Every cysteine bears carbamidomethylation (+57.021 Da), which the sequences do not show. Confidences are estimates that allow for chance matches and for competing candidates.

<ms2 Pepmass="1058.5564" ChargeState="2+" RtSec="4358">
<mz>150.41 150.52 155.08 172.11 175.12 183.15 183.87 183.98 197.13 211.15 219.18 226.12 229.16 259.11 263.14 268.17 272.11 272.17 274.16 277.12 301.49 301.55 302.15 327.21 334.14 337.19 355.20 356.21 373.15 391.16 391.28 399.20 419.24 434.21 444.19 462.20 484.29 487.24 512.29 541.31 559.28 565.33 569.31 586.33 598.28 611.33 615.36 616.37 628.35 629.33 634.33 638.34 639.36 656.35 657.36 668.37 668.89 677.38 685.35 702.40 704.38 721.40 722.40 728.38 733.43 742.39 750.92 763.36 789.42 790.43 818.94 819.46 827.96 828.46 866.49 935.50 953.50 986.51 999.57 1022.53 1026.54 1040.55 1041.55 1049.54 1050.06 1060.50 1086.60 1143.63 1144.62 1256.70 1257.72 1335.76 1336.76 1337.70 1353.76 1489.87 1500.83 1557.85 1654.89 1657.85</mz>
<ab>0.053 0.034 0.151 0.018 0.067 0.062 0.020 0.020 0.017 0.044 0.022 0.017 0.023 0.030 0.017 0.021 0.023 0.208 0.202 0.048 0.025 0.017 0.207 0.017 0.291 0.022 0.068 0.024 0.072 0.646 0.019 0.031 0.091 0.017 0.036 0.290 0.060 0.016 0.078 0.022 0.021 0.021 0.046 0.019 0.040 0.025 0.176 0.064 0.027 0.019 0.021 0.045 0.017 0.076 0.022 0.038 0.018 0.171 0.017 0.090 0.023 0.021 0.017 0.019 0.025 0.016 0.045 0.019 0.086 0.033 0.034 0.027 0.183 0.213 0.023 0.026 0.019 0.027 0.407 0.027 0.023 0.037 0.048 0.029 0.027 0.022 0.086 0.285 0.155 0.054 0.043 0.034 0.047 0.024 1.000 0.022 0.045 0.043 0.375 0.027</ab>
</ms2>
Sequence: [Formyl]-TFGGAPGFPLGSPLSSPVFPR
Estimated confidence: good, 90%
Alternatives: none found
Calculated mass: 2115.0789 Da; Mass error: +9.1 ppm; Bonds covered: 16 of 20; Protein match: Desmin (DES, P17661); Location: 17-37; Organism: Homo sapiens; Observed mass: 2115.098 Da; Residues whose order the peaks leave open: T1-F2, P13-S15, P17-V18
Peak labels: PG internal = 155.08; y1 = 175.12; PL-CO internal = 183.15; PV internal = 197.13; PL internal = 211.15; GAP internal = 226.12; b2-H2O = 259.11; y2 = 272.17; b2 = 277.12; PGF internal = 302.15; b3 = 334.14; b4-H2O = 373.15; b4 = 391.16; y3 = 419.24; b5-H2O = 444.19; b5 = 462.20; PGFPL internal = 512.29; PGFPLG internal = 569.31; y5 = 615.36; y13++ = 677.38; y6 = 702.40; y14++ = 750.92; y16-H2O++ = 818.94; y16++ = 827.96; y16++ M+1 = 828.46; y9 = 999.57; precursor-H2O++ = 1049.54; y10 = 1086.60; y11 = 1143.63; y12 = 1256.70; y13-H2O = 1335.76; y13-H2O M+1 = 1336.76; y13 = 1353.76; y14 = 1500.83; y15 = 1557.85; y16 = 1654.89

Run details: Sample: Homo sapiens. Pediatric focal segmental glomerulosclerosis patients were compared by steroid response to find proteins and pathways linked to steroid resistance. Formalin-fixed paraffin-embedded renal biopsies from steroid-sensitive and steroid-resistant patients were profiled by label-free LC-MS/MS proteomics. Recorded for this sample: material: kidney biopsy, formalin-fixed paraffin-embedded; clinical group: focal segmental glomerulosclerosis (children). The peptides come from proteins digested with trypsin. Fragmentation was carried out by HCD, with Q Exactive HF as the instrument.